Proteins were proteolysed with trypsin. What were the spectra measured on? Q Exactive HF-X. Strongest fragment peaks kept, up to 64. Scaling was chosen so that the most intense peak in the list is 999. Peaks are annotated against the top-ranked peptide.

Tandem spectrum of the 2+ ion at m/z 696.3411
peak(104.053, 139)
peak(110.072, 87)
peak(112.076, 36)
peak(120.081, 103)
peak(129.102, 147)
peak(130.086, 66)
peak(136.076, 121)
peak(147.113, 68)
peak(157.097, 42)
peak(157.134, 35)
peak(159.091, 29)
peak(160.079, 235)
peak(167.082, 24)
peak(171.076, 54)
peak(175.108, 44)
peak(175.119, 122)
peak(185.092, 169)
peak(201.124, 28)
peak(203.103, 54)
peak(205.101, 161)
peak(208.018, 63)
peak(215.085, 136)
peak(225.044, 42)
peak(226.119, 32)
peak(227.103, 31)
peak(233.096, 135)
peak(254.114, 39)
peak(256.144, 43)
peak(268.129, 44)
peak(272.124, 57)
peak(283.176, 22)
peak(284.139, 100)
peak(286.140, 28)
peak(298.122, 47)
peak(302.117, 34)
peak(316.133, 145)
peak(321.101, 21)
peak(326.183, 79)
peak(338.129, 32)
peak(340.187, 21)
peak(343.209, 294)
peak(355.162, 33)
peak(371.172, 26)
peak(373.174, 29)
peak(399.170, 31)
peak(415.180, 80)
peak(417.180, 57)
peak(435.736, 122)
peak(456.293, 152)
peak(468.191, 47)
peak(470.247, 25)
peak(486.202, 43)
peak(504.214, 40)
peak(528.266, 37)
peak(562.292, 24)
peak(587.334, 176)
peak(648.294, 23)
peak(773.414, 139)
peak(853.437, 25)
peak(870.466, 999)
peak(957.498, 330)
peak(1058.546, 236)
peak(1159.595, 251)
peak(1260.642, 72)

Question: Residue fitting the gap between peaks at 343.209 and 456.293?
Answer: With a residue mass of 113.084, leucine or isoleucine (L/I) matches the gap of 113.084.

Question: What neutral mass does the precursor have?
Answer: Subtract 1.00728 from the m/z and multiply the result by 2: 1390.668 Da.

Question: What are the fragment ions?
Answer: y1 +R 175.119 | y3 +PA 343.209 | y4 +L 456.293 | y5 +M 587.334 | y6 +W 773.414 | y7 +P 870.466 | y7(2+) 435.736 | y8 +S 957.498 | y9 +T 1058.546 | y10 +T 1159.595 | y11 +T 1260.642 | b2 +MT 233.096 | y3-NH3 326.183 | y7-NH3 853.437 | y8-H2O(2+) 470.247 | b2-H2O 215.085 | b3-H2O 316.133 | b4-H2O 417.180 | b5-H2O 504.214 | a2 205.101 | SP-CO internal 157.097 | SP-H2O internal 167.082 | TT-CO internal 175.108 | SP internal 185.092 | TT internal 203.103 | PW-CO internal 256.144 | TSP-H2O internal 268.129 | PW internal 284.139 | TSP internal 286.140 | SPW internal 371.172 | PWM internal 415.180 | PWML internal 528.266 | immonium M 104.053 | immonium W 159.091

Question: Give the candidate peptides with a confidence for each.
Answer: MTTTSPWMLPAR
Match probability: 99%

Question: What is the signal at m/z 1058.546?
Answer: At m/z 1058.546: y9, corresponding to the last 9 residues (TSPWMLPAR), charge 1+.

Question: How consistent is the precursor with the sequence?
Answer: Calculation gives m/z 696.3441, hence an error of -4.4 ppm.

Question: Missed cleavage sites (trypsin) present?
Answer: Zero.